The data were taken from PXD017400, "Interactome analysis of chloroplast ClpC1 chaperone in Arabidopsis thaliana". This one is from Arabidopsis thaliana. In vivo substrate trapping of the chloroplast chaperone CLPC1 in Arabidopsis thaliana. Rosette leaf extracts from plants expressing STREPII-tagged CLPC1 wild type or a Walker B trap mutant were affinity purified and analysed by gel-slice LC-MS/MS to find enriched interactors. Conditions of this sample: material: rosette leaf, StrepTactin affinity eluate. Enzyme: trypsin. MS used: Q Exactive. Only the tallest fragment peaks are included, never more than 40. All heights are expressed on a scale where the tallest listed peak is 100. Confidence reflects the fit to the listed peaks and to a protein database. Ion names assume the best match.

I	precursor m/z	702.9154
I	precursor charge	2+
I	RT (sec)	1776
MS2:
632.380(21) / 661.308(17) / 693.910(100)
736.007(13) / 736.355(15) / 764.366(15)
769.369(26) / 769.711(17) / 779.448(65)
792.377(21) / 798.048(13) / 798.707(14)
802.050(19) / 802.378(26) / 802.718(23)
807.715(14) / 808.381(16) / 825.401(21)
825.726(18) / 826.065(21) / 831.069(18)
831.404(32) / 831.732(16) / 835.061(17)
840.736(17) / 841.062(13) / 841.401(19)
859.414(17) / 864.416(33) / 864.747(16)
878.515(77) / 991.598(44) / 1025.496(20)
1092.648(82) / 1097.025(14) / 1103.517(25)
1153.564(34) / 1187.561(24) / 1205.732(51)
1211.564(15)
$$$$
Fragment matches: 632.380 -> y5, 779.448 -> y6 +F, 878.515 -> y7 +V, 991.598 -> y8 +L, 1092.648 -> y9 +T, 1205.732 -> y10 +L, 693.910 -> p-H2O^2
Leading candidate: QALTLVFVETKR (99%)
Molecular formula: C64H109N17O18
Monoisotopic mass: 1403.8136 Da
Precursor mass error: +1.8 ppm
Intensity explained: 41%
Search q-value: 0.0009
Measured neutral mass: 1403.816 Da